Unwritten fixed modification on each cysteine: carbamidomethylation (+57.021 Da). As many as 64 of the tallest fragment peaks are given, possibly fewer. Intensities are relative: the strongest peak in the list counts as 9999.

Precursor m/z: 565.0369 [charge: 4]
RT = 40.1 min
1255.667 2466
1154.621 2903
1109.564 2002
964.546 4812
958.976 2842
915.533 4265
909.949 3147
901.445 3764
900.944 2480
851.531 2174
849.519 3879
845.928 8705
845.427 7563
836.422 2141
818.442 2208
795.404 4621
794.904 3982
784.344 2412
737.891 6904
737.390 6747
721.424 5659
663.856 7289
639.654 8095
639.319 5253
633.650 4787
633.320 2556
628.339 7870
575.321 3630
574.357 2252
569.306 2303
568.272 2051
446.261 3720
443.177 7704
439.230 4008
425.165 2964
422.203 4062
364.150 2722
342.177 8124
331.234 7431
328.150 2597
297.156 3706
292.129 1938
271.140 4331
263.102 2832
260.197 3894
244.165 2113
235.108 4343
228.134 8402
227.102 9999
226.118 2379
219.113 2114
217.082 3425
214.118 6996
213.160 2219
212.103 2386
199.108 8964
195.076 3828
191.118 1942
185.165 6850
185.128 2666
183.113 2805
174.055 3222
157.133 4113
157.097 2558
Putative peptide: AGVNPETDFATW[+3.9949]DKFKDALK (90%)
Modifications: oxidation to kynurenine on W12 | Monoisotopic mass: 2256.1063 Da | Matched intensity: 80% | Bonds covered: 16 of 19 | Protein's organism: Acetivibrio thermocellus | Order not fixed by the main ion series: A1-V3, L19-K20
Fragment ions:
1255.667 2466 <y10>
1154.621 2903 <y9>
1109.564 2002 <?>
964.546 4812 <y8>
958.976 2842 <?>
915.533 4265 <?>
909.949 3147 <y15 2+>
901.445 3764 <y15-H2O 2+ isotope>
900.944 2480 <y15-H2O 2+>
851.531 2174 <?>
849.519 3879 <y7>
845.928 8705 <y14 2+ isotope>
845.427 7563 <y14 2+>
836.422 2141 <y14-H2O 2+>
818.442 2208 <?>
795.404 4621 <y13 2+ isotope>
794.904 3982 <y13 2+>
784.344 2412 <b8>
737.891 6904 <y12 2+ isotope>
737.390 6747 <y12 2+>
721.424 5659 <y6>
663.856 7289 <y11 2+>
639.654 8095 <y16 3+ isotope>
639.319 5253 <y16 3+>
633.650 4787 <?>
633.320 2556 <?>
628.339 7870 <y10 2+>
575.321 3630 <?>
574.357 2252 <y5>
569.306 2303 <y9-NH3 2+>
568.272 2051 <b6>
446.261 3720 <y4>
443.177 7704 <int. PETD>
439.230 4008 <b5>
425.165 2964 <?>
422.203 4062 <b5-NH3>
364.150 2722 <int. TDF>
342.177 8124 <b4>
331.234 7431 <y3>
328.150 2597 <int. PET>
297.156 3706 <?>
292.129 1938 <int. TW[+3.9949]>
271.140 4331 <int. GVN>
263.102 2832 <int. DF>
260.197 3894 <y2>
244.165 2113 <?>
235.108 4343 <int. DF-CO>
228.134 8402 <b3>
227.102 9999 <int. PE>
226.118 2379 <?>
219.113 2114 <int. FA>
217.082 3425 <int. TD>
214.118 6996 <int. VN>
213.160 2219 <?>
212.103 2386 <int. NP>
199.108 8964 <int. PE-CO>
195.076 3828 <?>
191.118 1942 <int. FA-CO>
185.165 6850 <?>
185.128 2666 <int. AL>
183.113 2805 <?>
174.055 3222 <?>
157.133 4113 <int. AL-CO>
157.097 2558 <int. GV>

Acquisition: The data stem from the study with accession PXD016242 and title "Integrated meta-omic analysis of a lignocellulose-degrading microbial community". Experimental condition: organism: SEM1b microbial consortium (Ruminiclostridium thermocellum, Coprothermobacter proteolyticus, Methanothermobacter thermautotrophicus and others); material: cells from culture; medium: spruce cellulose medium; time: 23 h. The sample was digested using trypsin. Spectra were acquired by HCD fragmentation; the instrument was Q Exactive.